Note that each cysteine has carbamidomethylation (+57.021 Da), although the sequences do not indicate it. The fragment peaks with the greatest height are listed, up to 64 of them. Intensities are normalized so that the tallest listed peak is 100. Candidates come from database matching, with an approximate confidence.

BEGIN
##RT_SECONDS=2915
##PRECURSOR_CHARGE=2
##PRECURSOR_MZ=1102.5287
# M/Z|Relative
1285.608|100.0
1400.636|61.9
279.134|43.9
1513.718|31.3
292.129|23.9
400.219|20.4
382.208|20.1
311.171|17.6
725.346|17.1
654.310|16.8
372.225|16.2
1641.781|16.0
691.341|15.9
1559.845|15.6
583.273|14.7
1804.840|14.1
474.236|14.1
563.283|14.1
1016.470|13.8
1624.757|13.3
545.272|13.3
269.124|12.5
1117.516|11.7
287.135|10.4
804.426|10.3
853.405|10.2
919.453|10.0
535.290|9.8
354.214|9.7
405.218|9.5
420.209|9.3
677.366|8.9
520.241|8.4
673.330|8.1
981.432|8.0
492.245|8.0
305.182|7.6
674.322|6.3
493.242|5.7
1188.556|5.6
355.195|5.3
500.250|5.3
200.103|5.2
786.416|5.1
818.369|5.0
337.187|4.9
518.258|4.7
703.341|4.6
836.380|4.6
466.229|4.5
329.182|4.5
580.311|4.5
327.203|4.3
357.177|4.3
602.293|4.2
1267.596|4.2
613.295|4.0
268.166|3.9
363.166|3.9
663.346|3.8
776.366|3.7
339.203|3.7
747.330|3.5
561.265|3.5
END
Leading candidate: AGASLYQIDPATYQAAYDSAK, 0.99
Formula: C98H146N24O34
Theoretical neutral mass: 2203.0433 Da
Mass error: -0.2 ppm
Share of listed intensity explained: 73%
Cleavages seen: 14 of 20
From protein: Efflux RND transporter periplasmic adaptor subunit (GPY51_11165, A0A6L9JMP3)
Protein's organism: Photorhabdus laumondii
Precursor neutral mass: 2203.043 Da
Order taken from the database: A1-A3, P10-A11, T12-Y13, S19-K21
Explained peaks:
y3 305.182
y4 420.209
y5 583.273
y6 654.310
y7 725.346
y8 853.405
y10 1117.516
y12 1285.608
y13 1400.636
y14 1513.718
y15 1641.781
y16 1804.840
b3 200.103
b4 287.135
b5 400.219
b6 563.283
b7 691.341
b8 804.426
b9 919.453
y8-NH3 836.380
y12-H2O 1267.596
y15-NH3 1624.757
b4-H2O 269.124
b5-H2O 382.208
b6-H2O 545.272
b7-H2O 673.330
b8-H2O 786.416
a5 372.225
a6 535.290
a7 663.346
int YQ 292.129
int GASL 329.182
int QID 357.177
int YQA 363.166
int LYQ 405.218
int SLYQ 492.245
int YQID 520.241
int PATYQ 561.265

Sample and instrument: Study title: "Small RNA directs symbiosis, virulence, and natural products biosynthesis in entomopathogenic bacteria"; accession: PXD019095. Organism(s): Photorhabdus laumondii. Proteolytic enzyme: trypsin. MS used: Q Exactive.